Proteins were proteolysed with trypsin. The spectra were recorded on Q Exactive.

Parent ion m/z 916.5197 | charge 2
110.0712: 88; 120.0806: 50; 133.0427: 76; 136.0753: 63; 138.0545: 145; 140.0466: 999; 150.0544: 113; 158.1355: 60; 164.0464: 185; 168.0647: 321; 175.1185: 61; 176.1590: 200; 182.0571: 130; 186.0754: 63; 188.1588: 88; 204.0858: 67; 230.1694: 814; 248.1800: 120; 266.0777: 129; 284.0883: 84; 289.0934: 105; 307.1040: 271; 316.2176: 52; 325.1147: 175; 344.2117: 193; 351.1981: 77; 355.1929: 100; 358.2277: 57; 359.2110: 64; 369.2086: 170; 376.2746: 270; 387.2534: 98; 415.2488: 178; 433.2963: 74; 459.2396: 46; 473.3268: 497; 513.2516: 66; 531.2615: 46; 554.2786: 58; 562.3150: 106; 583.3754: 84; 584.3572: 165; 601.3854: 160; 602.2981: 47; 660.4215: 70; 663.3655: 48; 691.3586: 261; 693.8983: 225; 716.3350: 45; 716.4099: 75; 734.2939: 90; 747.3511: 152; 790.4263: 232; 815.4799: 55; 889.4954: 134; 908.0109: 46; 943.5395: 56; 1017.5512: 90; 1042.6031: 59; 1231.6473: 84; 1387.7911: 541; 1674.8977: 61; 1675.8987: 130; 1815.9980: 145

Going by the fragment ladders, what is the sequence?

The precursor has m/z 916.5197 and charge 2+, which gives a neutral mass of 1831.025 Da.

y ladder as read from the C-terminus, with water plus a proton (19.018) as the base:
y1 376.2746: +357.2568 = K(+229.16)
y2 473.3268: +97.0522 = P
y3 601.3854: +128.0586 = Q
y4 716.4099: +115.0245 = D
y5 815.4799: +99.0700 = V
y6 943.5395: +128.0596 = Q
y7 1042.6031: +99.0636 = V
Beyond the last y ion, up to the whole peptide (MH+): 789.43 = unidentified residues

b series read N-terminus first; origin at a proton (1.007):
b1 344.2117: +343.2044 = N with the terminal +229.16
b2 415.2488: +71.0371 = A
b3 562.3150: +147.0662 = F
b4 691.3586: +129.0436 = E
b5 790.4263: +99.0677 = V
b6 889.4954: +99.0691 = V
b7 1017.5512: +128.0558 = Q
b9 1231.6473: +214.0961 = maybe D + V; order not shown
Going from the last b ion to the whole peptide (MH+ minus water): 582.37 = unidentified residues

The peptide that matches is [TMT6plex]-NAFEVVQVDQPK[TMT6plex], with a calculated mass of 1831.025 Da.

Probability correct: 99%
Assigned peaks: 230.17: tag ion, 473.33: y2, 376.27: y1, 691.36: b4, 790.43: b5, 344.21: b1, 415.25: b2, 584.36: y3-NH3, 601.39: y3, 889.50: b6, 562.32: b3, 387.25: a2, 1017.55: b7, 1231.65: b9, 583.38: y3-H2O, 716.41: y4, 1042.60: y7, 943.54: y6, 815.48: y5, 316.22: a1, 120.08: immonium F, 663.37: a4, 908.01: parent-NH3 2+